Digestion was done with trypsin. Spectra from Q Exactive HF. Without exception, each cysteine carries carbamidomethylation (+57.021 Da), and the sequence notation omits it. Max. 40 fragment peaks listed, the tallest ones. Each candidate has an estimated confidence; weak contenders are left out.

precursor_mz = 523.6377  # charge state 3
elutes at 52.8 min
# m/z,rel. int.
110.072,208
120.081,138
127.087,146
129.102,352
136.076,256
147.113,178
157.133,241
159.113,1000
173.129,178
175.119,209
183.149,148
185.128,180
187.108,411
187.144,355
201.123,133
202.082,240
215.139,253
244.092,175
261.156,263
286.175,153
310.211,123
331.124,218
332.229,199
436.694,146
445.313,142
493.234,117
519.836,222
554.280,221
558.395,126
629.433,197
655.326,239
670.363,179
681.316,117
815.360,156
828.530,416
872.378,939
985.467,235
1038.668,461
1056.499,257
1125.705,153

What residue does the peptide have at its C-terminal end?
Lysine, written K.

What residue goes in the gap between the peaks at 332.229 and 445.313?
The peaks are 113.084 apart, matching leucine or isoleucine (L/I) with residue mass 113.084.

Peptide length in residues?
Number of residues: 15.

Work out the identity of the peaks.
1038.668: y10, 828.530: y8, 129.102: y1-H2O, 519.836: y10++, 331.124: internal SNE, 332.229: y3, 629.433: y6, 147.113: y1, 173.129: a2, 1125.705: y11, 445.313: y4, 201.123: b2, 558.395: y5

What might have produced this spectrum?
1. ISNESPIAQALIGKK [almost certain]